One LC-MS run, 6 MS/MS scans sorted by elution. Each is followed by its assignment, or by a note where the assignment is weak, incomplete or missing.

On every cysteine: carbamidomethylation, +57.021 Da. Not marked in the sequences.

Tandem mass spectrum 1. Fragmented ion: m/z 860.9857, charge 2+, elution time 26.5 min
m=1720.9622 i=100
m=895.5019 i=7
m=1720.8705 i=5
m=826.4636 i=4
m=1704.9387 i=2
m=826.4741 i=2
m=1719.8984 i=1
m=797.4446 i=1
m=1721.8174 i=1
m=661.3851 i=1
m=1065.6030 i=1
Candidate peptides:
1) KVGEELGIPHHLVHR 0.60
2) another sequence or form 0.40
Peak assignments:
m=1720.9622 i=100 "p"
m=895.5019 i=7 "y7"
m=1720.8705 i=5 "?"
m=826.4636 i=4 "b8"
m=1704.9387 i=2 "?"
m=826.4741 i=2 "?"
m=1719.8984 i=1 "?"
m=797.4446 i=1 "?"
m=1721.8174 i=1 "?"
m=661.3851 i=1 "y5"
m=1065.6030 i=1 "y9"

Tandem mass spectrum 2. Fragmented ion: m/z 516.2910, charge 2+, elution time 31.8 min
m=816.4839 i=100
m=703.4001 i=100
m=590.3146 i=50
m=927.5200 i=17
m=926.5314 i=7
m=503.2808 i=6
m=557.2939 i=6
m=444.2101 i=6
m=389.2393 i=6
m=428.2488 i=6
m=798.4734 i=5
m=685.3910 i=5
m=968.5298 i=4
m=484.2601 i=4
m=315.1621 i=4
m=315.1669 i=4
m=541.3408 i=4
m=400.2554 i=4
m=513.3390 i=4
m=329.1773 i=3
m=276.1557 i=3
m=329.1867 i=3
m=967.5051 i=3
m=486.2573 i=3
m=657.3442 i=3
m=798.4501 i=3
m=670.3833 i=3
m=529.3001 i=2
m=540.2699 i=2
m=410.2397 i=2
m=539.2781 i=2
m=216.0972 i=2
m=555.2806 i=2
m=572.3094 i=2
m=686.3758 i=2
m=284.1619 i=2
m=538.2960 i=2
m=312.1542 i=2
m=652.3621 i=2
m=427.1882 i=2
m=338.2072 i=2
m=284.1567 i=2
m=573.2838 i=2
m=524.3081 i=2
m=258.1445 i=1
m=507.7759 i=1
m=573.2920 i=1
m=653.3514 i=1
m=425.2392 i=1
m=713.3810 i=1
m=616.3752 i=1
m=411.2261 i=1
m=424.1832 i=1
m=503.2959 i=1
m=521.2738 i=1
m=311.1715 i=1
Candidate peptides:
1) SQILSNLEK 0.99
Residues whose order the peaks leave open: S1-Q2, E8-K9
Peak assignments:
m=816.4839 i=100 "y7"
m=703.4001 i=100 "y6"
m=590.3146 i=50 "y5"
m=927.5200 i=17 "y8-NH3"
m=926.5314 i=7 "y8-H2O"
m=503.2808 i=6 "y4"
m=557.2939 i=6 "?"
m=444.2101 i=6 "int(SNLE)"
m=389.2393 i=6 "y3"
m=428.2488 i=6 "int(ILSN)"
m=798.4734 i=5 "y7-H2O"
m=685.3910 i=5 "y6-H2O"
m=968.5298 i=4 "?"
m=484.2601 i=4 "?"
m=315.1621 i=4 "?"
m=315.1669 i=4 "int(LSN)"
m=541.3408 i=4 "?"
m=400.2554 i=4 "?"
m=513.3390 i=4 "?"
m=329.1773 i=3 "b3"
m=276.1557 i=3 "y2"
m=329.1867 i=3 "?"
m=967.5051 i=3 "?"
m=486.2573 i=3 "y4-NH3"
m=657.3442 i=3 "?"
m=798.4501 i=3 "?"
m=670.3833 i=3 "?"
m=529.3001 i=2 "b5"
m=540.2699 i=2 "?"
m=410.2397 i=2 "?"
m=539.2781 i=2 "?"
m=216.0972 i=2 "b2"
m=555.2806 i=2 "?"
m=572.3094 i=2 "y5-H2O"
m=686.3758 i=2 "y6-NH3"
m=284.1619 i=2 "?"
m=538.2960 i=2 "?"
m=312.1542 i=2 "b3-NH3"
m=652.3621 i=2 "?"
m=427.1882 i=2 "?"
m=338.2072 i=2 "?"
m=284.1567 i=2 "?"
m=573.2838 i=2 "y5-NH3"
m=524.3081 i=2 "?"
m=258.1445 i=1 "y2-H2O"
m=507.7759 i=1 "p-NH3^2"
m=573.2920 i=1 "?"
m=653.3514 i=1 "?"
m=425.2392 i=1 "b4-NH3"
m=713.3810 i=1 "?"
m=616.3752 i=1 "?"
m=411.2261 i=1 "?"
m=424.1832 i=1 "?"
m=503.2959 i=1 "?"
m=521.2738 i=1 "?"
m=311.1715 i=1 "b3-H2O"

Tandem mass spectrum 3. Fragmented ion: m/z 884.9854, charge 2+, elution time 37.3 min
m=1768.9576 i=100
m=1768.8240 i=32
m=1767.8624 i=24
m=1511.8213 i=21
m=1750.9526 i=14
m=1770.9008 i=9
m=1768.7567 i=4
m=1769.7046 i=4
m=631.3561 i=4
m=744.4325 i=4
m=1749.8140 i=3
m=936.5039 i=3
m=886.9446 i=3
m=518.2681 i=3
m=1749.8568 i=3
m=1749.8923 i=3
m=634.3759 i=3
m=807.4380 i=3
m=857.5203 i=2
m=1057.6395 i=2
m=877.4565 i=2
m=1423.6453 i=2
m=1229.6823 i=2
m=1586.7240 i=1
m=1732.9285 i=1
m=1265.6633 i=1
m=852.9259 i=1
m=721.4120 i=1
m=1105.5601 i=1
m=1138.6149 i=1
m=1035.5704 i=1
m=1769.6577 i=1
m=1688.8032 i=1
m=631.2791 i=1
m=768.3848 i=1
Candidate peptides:
1) EKPANGDSIIILGGATGR 0.90
Residues whose order the peaks leave open: E1-K2, P3-N5, G6-D7, S8-I9, G13-R18
Peak assignments:
m=1768.9576 i=100 "p"
m=1768.8240 i=32 "?"
m=1767.8624 i=24 "?"
m=1511.8213 i=21 "y16"
m=1750.9526 i=14 "?"
m=1770.9008 i=9 "?"
m=1768.7567 i=4 "?"
m=1769.7046 i=4 "?"
m=631.3561 i=4 "y7"
m=744.4325 i=4 "y8"
m=1749.8140 i=3 "?"
m=936.5039 i=3 "?"
m=886.9446 i=3 "?"
m=518.2681 i=3 "y6"
m=1749.8568 i=3 "?"
m=1749.8923 i=3 "?"
m=634.3759 i=3 "?"
m=807.4380 i=3 "?"
m=857.5203 i=2 "y9"
m=1057.6395 i=2 "y11"
m=877.4565 i=2 "?"
m=1423.6453 i=2 "?"
m=1229.6823 i=2 "y13"
m=1586.7240 i=1 "?"
m=1732.9285 i=1 "?"
m=1265.6633 i=1 "?"
m=852.9259 i=1 "?"
m=721.4120 i=1 "?"
m=1105.5601 i=1 "?"
m=1138.6149 i=1 "b11"
m=1035.5704 i=1 "?"
m=1769.6577 i=1 "?"
m=1688.8032 i=1 "?"
m=631.2791 i=1 "?"
m=768.3848 i=1 "?"

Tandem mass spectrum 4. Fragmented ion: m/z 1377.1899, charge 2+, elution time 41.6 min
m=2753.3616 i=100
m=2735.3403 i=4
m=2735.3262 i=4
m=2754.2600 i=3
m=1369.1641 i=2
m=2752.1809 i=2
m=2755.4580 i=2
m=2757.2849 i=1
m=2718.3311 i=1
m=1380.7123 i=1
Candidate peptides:
1) VPTLQIESEKINGNAGCNNYFGTVK 0.60
2) another sequence or form 0.40
Peak assignments:
m=2753.3616 i=100 "p"
m=2735.3403 i=4 "?"
m=2735.3262 i=4 "?"
m=2754.2600 i=3 "?"
m=1369.1641 i=2 "?"
m=2752.1809 i=2 "?"
m=2755.4580 i=2 "?"
m=2757.2849 i=1 "?"
m=2718.3311 i=1 "?"
m=1380.7123 i=1 "?"

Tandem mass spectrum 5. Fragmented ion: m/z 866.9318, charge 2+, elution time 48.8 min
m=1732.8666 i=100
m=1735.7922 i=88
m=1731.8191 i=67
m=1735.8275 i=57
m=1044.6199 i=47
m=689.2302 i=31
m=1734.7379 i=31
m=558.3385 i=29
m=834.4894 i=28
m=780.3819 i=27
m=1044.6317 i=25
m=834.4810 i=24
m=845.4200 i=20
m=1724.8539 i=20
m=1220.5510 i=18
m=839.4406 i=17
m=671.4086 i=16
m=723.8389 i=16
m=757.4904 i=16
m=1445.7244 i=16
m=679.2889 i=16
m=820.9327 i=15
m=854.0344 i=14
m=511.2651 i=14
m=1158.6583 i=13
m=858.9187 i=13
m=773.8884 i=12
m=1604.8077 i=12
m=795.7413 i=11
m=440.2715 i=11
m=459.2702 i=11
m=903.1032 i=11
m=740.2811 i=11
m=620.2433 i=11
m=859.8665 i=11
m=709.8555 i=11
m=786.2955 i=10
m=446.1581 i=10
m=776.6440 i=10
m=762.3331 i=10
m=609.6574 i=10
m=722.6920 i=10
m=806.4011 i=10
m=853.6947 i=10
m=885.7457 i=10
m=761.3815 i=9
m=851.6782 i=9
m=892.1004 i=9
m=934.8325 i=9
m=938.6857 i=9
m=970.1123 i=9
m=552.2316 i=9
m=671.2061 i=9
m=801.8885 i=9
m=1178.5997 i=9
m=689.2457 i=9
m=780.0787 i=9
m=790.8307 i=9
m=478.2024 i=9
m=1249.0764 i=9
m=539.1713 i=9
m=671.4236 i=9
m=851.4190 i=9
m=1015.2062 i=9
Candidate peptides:
1) ENDSENPIYLVNLGR 0.99
Residues whose order the peaks leave open: E1-S4, N12-R15
Peak assignments:
m=1732.8666 i=100 "p"
m=1735.7922 i=88 "?"
m=1731.8191 i=67 "?"
m=1735.8275 i=57 "?"
m=1044.6199 i=47 "y9"
m=689.2302 i=31 "b6"
m=1734.7379 i=31 "?"
m=558.3385 i=29 "y5"
m=834.4894 i=28 "?"
m=780.3819 i=27 "?"
m=1044.6317 i=25 "?"
m=834.4810 i=24 "y7"
m=845.4200 i=20 "?"
m=1724.8539 i=20 "?"
m=1220.5510 i=18 "?"
m=839.4406 i=17 "?"
m=671.4086 i=16 "?"
m=723.8389 i=16 "?"
m=757.4904 i=16 "?"
m=1445.7244 i=16 "?"
m=679.2889 i=16 "?"
m=820.9327 i=15 "?"
m=854.0344 i=14 "?"
m=511.2651 i=14 "?"
m=1158.6583 i=13 "y10"
m=858.9187 i=13 "?"
m=773.8884 i=12 "?"
m=1604.8077 i=12 "?"
m=795.7413 i=11 "?"
m=440.2715 i=11 "?"
m=459.2702 i=11 "y4"
m=903.1032 i=11 "?"
m=740.2811 i=11 "?"
m=620.2433 i=11 "?"
m=859.8665 i=11 "?"
m=709.8555 i=11 "?"
m=786.2955 i=10 "b7"
m=446.1581 i=10 "b4"
m=776.6440 i=10 "?"
m=762.3331 i=10 "?"
m=609.6574 i=10 "?"
m=722.6920 i=10 "?"
m=806.4011 i=10 "?"
m=853.6947 i=10 "?"
m=885.7457 i=10 "?"
m=761.3815 i=9 "?"
m=851.6782 i=9 "?"
m=892.1004 i=9 "?"
m=934.8325 i=9 "?"
m=938.6857 i=9 "?"
m=970.1123 i=9 "?"
m=552.2316 i=9 "?"
m=671.2061 i=9 "?"
m=801.8885 i=9 "?"
m=1178.5997 i=9 "?"
m=689.2457 i=9 "?"
m=780.0787 i=9 "?"
m=790.8307 i=9 "?"
m=478.2024 i=9 "?"
m=1249.0764 i=9 "?"
m=539.1713 i=9 "?"
m=671.4236 i=9 "y6"
m=851.4190 i=9 "?"
m=1015.2062 i=9 "?"

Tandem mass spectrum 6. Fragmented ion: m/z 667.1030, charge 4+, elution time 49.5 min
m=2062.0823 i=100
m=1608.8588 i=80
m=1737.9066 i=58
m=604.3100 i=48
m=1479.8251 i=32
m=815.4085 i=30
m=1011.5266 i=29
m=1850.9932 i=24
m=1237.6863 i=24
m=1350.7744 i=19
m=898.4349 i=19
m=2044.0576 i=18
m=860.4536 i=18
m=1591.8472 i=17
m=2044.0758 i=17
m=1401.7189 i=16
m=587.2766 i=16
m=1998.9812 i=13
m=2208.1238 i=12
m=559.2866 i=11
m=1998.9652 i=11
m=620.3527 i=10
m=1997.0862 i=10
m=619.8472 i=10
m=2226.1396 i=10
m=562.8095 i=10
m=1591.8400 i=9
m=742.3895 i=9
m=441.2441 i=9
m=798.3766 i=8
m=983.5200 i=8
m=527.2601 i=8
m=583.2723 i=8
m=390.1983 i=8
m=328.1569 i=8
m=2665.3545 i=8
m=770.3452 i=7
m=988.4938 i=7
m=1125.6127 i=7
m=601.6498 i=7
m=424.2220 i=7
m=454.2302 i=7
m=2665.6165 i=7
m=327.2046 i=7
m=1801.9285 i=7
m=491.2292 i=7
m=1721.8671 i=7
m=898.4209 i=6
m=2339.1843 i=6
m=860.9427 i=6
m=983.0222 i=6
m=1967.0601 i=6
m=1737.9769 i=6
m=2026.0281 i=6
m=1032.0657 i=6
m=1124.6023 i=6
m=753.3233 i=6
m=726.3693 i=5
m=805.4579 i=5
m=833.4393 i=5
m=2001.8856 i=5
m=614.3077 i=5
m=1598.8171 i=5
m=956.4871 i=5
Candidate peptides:
1) INVNYPNLEEEILIIKNEHENK 0.99
Residues whose order the peaks leave open: I1-V3, N17-E18, E20-K22
Peak assignments:
m=2062.0823 i=100 "y17"
m=1608.8588 i=80 "y13"
m=1737.9066 i=58 "y14"
m=604.3100 i=48 "b5"
m=1479.8251 i=32 "y12"
m=815.4085 i=30 "b7"
m=1011.5266 i=29 "y8"
m=1850.9932 i=24 "y15"
m=1237.6863 i=24 "y10"
m=1350.7744 i=19 "y11"
m=898.4349 i=19 "y7"
m=2044.0576 i=18 "?"
m=860.4536 i=18 "y14-H2O^2"
m=1591.8472 i=17 "?"
m=2044.0758 i=17 "y17-H2O"
m=1401.7189 i=16 "?"
m=587.2766 i=16 "b5-NH3"
m=1998.9812 i=13 "?"
m=2208.1238 i=12 "y18-NH3"
m=559.2866 i=11 "?"
m=1998.9652 i=11 "?"
m=620.3527 i=10 "?"
m=1997.0862 i=10 "?"
m=619.8472 i=10 "?"
m=2226.1396 i=10 "?"
m=562.8095 i=10 "y9^2"
m=1591.8400 i=9 "y13-NH3"
m=742.3895 i=9 "y18^3"
m=441.2441 i=9 "b4"
m=798.3766 i=8 "b7-NH3"
m=983.5200 i=8 "y16^2 isotope"
m=527.2601 i=8 "y4"
m=583.2723 i=8 "int(PNLEE)"
m=390.1983 i=8 "y3"
m=328.1569 i=8 "?"
m=2665.3545 i=8 "?"
m=770.3452 i=7 "y6"
m=988.4938 i=7 "?"
m=1125.6127 i=7 "y9 isotope"
m=601.6498 i=7 "?"
m=424.2220 i=7 "b4-NH3"
m=454.2302 i=7 "int(PNLE)"
m=2665.6165 i=7 "?"
m=327.2046 i=7 "b3"
m=1801.9285 i=7 "?"
m=491.2292 i=7 "int(NVNY)"
m=1721.8671 i=7 "?"
m=898.4209 i=6 "?"
m=2339.1843 i=6 "y19"
m=860.9427 i=6 "y14-NH3^2"
m=983.0222 i=6 "y16^2"
m=1967.0601 i=6 "?"
m=1737.9769 i=6 "?"
m=2026.0281 i=6 "?"
m=1032.0657 i=6 "?"
m=1124.6023 i=6 "y9"
m=753.3233 i=6 "y6-NH3"
m=726.3693 i=5 "?"
m=805.4579 i=5 "?"
m=833.4393 i=5 "?"
m=2001.8856 i=5 "?"
m=614.3077 i=5 "?"
m=1598.8171 i=5 "?"
m=956.4871 i=5 "?"

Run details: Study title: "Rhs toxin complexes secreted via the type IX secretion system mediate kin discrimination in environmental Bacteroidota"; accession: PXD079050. Source species: Chryseobacterium nematophagum. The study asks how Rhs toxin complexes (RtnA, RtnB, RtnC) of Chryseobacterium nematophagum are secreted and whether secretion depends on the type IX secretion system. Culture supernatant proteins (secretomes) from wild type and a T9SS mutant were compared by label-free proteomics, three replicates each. Recorded for this sample: material: culture supernatant (secreted proteins); time: overnight culture; extract: TCA precipitation. Protein digestion was performed with trypsin. The instrument was timsTOF HT.